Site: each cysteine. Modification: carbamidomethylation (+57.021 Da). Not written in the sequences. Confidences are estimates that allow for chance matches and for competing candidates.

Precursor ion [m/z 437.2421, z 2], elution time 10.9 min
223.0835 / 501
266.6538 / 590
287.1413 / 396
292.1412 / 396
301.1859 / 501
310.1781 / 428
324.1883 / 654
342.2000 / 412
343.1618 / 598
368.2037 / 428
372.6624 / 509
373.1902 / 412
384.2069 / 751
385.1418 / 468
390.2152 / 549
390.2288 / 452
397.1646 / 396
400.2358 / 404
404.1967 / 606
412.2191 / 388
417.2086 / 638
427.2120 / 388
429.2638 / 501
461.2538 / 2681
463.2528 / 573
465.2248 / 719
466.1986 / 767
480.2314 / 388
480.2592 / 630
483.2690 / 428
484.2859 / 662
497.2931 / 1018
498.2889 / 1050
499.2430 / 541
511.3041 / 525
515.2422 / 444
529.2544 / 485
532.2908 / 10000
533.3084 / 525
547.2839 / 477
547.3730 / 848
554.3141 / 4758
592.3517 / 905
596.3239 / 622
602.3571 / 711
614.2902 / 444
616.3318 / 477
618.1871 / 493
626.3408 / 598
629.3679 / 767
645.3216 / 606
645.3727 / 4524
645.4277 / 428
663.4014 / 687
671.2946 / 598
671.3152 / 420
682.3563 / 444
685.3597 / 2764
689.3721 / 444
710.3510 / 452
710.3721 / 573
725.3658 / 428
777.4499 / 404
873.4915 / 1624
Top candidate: EVIAASQR (near certain)
PTMs: none
Chemical formula: C36H64N12O13
Calculated monoisotopic mass: 872.4716 Da
Mass error: -2.2 ppm
Backbone bonds with an ion: 4 of 7
Neutral mass: 872.470 Da
What each peak is: y5++ (266.6538); internal ASQ (287.1413); b3-H2O (324.1883); b3 (342.2000); y3-NH3 (373.1902); y3 (390.2152); y4 (461.2538); b5 (484.2859); y5 (532.2908); y6 (645.3727); b7-NH3 (682.3563); p (873.4915)

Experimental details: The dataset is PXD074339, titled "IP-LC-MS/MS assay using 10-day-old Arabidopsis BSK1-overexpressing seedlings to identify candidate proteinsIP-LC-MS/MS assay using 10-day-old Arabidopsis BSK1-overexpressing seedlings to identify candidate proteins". The sample originates from Arabidopsis thaliana. Conditions of this sample: material: seedlings; time: 10 days; extract: anti-GFP immunoprecipitation. Digestion of the proteins employed trypsin. The peptide ions were fragmented by CID; the mass spectrometer was timsTOF Pro.